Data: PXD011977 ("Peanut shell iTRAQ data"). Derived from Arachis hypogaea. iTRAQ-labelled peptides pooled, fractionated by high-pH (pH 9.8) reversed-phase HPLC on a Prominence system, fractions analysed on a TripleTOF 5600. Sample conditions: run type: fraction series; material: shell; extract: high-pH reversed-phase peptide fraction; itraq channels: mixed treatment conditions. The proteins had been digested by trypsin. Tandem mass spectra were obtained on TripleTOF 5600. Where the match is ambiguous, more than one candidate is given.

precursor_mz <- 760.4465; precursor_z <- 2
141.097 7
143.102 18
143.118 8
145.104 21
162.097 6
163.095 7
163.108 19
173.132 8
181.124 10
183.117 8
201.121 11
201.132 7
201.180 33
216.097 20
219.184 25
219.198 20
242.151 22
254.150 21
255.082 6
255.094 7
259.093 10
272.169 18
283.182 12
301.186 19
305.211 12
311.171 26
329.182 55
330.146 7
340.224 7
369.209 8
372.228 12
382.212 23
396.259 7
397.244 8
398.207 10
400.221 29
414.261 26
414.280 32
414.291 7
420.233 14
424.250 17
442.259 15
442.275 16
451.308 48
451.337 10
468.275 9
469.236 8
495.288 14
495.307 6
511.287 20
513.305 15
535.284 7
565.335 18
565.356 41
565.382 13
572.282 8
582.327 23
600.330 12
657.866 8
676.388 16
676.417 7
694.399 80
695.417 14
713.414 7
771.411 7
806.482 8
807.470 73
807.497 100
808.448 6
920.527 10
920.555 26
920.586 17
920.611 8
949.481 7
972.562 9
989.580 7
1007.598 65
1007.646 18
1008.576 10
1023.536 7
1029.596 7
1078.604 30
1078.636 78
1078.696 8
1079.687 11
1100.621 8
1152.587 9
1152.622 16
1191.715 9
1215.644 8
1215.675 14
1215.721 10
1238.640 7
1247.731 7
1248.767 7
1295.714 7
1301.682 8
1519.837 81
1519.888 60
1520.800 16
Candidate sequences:
#1 LSAGIASILENK(+304.21) [0.99]
Modifications: an iTRAQ 8-plex tag on K12; Formula: C60[13C]7H118N17[15N]O21; Bonds covered: 10 of 11; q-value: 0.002; Neutral mass: 1518.878 Da; Order not shown by the fragments: L1-S2
Labelled peaks:
807.50,y_4
694.40,y_3
1078.64,y_7
1007.60,y_6
1519.89,prec
329.18,b_4
451.31,y_1
565.36,y_2
311.17,b_4-H2O
582.33,b_7-H2O
254.15,b_3-H2O
216.10,internal SAG
301.19,a_4
920.59,y_5
424.25,b_5-H2O
676.39,y_3-H2O
442.26,b_5
513.31,b_6
495.29,b_6-H2O
695.42,b_8-H2O
600.33,b_7
305.21,whole tag
201.12,b_2
1191.72,y_8
173.13,a_2
713.41,b_8
1248.77,y_9
989.58,y_6-H2O
495.31,y_6-H2O(2+)